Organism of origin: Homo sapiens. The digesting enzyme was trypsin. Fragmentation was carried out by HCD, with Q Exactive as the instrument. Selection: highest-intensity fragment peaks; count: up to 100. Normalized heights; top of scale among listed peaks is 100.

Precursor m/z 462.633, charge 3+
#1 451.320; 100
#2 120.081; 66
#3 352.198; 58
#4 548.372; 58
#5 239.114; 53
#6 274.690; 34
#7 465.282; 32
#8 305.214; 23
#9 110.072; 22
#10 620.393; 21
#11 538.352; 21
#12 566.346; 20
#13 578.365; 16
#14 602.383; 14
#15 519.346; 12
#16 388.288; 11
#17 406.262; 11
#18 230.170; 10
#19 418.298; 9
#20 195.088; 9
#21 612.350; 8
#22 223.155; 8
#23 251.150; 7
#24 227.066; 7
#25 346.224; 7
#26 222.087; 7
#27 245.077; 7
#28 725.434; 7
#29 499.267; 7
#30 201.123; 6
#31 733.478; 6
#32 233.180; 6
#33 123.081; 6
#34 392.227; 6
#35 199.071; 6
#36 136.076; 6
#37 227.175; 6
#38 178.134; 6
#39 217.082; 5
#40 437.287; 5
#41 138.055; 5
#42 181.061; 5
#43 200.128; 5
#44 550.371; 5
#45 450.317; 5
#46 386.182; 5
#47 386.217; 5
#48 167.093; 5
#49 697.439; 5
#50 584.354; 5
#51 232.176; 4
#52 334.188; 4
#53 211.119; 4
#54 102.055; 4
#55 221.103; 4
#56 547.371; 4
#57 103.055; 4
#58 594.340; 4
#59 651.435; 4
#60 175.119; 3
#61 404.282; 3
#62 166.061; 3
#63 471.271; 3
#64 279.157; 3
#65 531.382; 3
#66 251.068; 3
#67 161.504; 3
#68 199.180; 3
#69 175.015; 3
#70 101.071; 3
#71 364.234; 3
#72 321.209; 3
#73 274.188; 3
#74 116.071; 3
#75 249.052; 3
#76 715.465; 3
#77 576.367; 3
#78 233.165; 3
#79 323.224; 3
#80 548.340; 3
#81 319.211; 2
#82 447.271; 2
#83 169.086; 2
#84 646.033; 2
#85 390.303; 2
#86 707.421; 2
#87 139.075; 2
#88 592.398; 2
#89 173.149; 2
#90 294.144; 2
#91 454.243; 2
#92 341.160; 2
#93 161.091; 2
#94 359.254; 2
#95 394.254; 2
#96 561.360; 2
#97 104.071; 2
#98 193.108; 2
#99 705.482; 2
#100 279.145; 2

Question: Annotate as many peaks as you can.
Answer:
451.320  y1 +K(+304.21)
548.372  y2 +P
274.690  y2 2+
239.114  b2 +TH
352.198  b3 +I
465.282  b4 +L
578.365  b5 +L
725.434  b6 +F
221.103  b2-H2O
334.188  b3-H2O
447.271  b4-H2O
707.421  b6-H2O
211.119  a2
437.287  a4
550.371  a5
697.439  a6
199.180  internal-IL-CO
223.155  internal-HI-CO
227.175  internal-IL
251.150  internal-HI
364.234  internal-HIL
110.072  Imm-H
120.081  Imm-F
305.214  cleaved tag

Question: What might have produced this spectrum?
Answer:
1. THILLFLPK(+304.21) (secure, 99%)

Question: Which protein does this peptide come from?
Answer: Protein disulfide-isomerase (P4HB, P07237), residues 255 to 263.